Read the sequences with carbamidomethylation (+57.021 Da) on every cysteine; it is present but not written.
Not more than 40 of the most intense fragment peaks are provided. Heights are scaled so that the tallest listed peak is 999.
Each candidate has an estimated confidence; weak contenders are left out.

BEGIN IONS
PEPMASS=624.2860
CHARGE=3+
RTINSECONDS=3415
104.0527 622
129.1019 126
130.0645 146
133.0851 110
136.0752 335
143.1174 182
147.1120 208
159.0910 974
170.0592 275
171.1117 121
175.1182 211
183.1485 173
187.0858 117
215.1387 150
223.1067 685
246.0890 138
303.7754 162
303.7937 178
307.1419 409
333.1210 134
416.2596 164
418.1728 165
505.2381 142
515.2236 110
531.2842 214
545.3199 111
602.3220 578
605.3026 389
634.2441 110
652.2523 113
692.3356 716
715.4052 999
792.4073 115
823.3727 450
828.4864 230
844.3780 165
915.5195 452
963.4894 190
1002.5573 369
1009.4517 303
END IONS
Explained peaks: 147.11 y1, 307.14 y2, 605.30 y5, 692.34 y6, 823.37 y7, 1009.45 y8, 652.25 b7, 129.10 y1-H2O, 418.17 y3-NH3, 634.24 b7-H2O, 844.38 b9-H2O, 223.11 a2, 143.12 int. GL-CO, 171.11 int. GL, 104.05 imm. M, 136.08 imm. Y, 159.09 imm. W
Sequence: SYGEGTGPIWMSGLQCK
Confidence in the match: fairly high, 90%
PTMs: only the fixed ones
Elemental formula: C81H123N21O26S2
Monoisotopic mass: 1869.8390 Da
Precursor error: -1.5 ppm
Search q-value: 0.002
Precursor neutral mass: 1869.836 Da
Order not fixed by the main ion series: S1-G7, P8-I9, G13-Q15

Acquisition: The sample was prepared from Actinia fragacea. Digestion protease: trypsin. Mass spectrometer Q Exactive HF, fragmentation HCD.